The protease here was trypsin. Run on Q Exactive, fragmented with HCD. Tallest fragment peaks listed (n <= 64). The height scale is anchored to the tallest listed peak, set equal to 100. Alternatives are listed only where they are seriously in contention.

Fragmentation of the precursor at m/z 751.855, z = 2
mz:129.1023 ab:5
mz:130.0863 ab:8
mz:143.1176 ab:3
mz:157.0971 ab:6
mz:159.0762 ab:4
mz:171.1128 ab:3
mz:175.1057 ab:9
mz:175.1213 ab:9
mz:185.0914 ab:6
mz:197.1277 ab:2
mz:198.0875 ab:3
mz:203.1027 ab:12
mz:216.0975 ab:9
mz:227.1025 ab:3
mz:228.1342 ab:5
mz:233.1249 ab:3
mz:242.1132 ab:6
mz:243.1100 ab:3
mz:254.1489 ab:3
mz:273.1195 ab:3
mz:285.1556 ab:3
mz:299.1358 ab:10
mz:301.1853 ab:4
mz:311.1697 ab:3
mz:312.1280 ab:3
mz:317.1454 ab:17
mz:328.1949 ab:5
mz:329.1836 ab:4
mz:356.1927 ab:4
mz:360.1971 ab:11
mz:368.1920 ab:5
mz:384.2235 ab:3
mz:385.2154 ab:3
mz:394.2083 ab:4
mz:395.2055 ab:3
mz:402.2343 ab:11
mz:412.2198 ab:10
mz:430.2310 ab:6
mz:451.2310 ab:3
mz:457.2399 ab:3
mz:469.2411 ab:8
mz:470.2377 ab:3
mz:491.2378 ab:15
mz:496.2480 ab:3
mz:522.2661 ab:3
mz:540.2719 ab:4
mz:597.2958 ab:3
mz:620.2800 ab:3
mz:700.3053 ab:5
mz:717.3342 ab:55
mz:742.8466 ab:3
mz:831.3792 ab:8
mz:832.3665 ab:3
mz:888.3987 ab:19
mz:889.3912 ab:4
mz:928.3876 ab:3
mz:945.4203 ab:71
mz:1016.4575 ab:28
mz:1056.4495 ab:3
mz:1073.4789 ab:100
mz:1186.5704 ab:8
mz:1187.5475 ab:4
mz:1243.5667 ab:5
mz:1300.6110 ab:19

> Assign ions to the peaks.
175.12 y1, 360.20 y3, 491.24 y4, 620.28 y5, 717.33 y6, 831.38 y7, 888.40 y8, 945.42 y9, 1016.46 y10, 1073.48 y11, 1186.57 y12, 1243.57 y13, 1300.61 y14, 203.10 b2, 317.15 b4, 430.23 b5, 700.31 y6-NH3, 928.39 y9-NH3, 1056.45 y11-NH3, 185.09 b2-H2O, 242.11 b3-H2O, 299.14 b4-H2O, 412.22 b5-H2O, 469.24 b6-H2O, 540.27 b7-H2O, 597.30 b8-H2O, 175.11 a2, 402.23 a5, 742.85 parent-H2O^2, 143.12 int(GL-CO), 159.08 int(TG), 171.11 int(GL), 198.09 int(TGG-H2O), 216.10 int(TGG), 227.10 int(PE), 228.13 int(GGL), 243.11 int(GAGG), 285.16 int(GGLG), 329.18 int(TGGL)

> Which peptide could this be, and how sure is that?
TTGGLGAGGNPEMGQR
Assignment confidence: very high

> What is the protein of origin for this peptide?
Cell division protein FtsZ (ftsZ, E6MGC4, Pseudoramibacter alactolyticus), residues 65 to 80.

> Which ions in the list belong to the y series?
y1, y3, y4, y5, y6, y7, y8, y9, y10, y11, y12, y13 and y14.

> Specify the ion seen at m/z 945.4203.
m/z 945.4203 corresponds to y9, i.e. the last 9 residues (GGNPEMGQR), charge 1+.